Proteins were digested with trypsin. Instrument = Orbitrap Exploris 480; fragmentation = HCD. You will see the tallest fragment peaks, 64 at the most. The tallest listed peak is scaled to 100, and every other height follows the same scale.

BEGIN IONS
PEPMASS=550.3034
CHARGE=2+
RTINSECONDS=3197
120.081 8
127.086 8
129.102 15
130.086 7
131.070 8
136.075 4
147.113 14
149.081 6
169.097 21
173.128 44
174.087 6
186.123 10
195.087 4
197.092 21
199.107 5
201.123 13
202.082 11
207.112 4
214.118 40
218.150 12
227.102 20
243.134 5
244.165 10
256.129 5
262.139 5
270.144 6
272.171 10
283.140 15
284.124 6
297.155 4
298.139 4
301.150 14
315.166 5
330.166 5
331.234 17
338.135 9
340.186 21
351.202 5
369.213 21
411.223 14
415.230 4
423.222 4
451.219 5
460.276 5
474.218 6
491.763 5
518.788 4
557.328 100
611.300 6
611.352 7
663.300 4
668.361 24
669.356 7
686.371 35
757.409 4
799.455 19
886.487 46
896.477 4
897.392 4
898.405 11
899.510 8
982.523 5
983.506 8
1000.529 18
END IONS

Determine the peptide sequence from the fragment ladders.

Since the precursor at m/z 550.3034 has charge 2+, its neutral mass is 1098.592 Da.

y ladder (C-terminus first), start = water + proton (19.018):
y1 147.113: +128.095 = K
y2 218.150: +71.037 = A
y3 331.234: +113.084 = L/I
y4 460.276: +129.042 = E
y5 557.328: +97.052 = P
y6 686.371: +129.043 = E
y7 799.455: +113.084 = L/I
y8 886.487: +87.032 = S
y9 1000.529: +114.042 = N
Gap between the last y ion and the whole peptide (MH+): 99.07 = V

b series (read from the N-terminus; start 1.007, a proton):
b2 214.118: +213.111 = perhaps G + R, or N + V (order unknown)
b3 301.150: +87.032 = S

Spectrum assigned to VNSLEPELAK (calc. 1098.592 Da). The mass differences alone cannot distinguish L from I.

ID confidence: 99%
Ion assignments: 129.102 y1-H2O | 130.086 y1-NH3 | 147.113 y1 | 174.087 int NS-CO | 186.123 a2 | 197.092 b2-NH3 | 199.107 int EP-CO | 201.123 y2-NH3 | 202.082 int NS | 214.118 b2 | 218.150 y2 | 227.102 int EP | 243.134 int LE | 283.140 b3-H2O | 284.124 b3-NH3 | 297.155 int NSL-H2O | 301.150 b3 | 315.166 int NSL | 330.166 int SLE | 331.234 y3 | 340.186 int LEP | 411.223 int PELA | 460.276 y4 | 491.763 y9-H2O²⁺ | 557.328 y5 | 668.361 y6-H2O | 686.371 y6 | 799.455 y7 | 886.487 y8 | 982.523 y9-H2O | 983.506 y9-NH3 | 1000.529 y9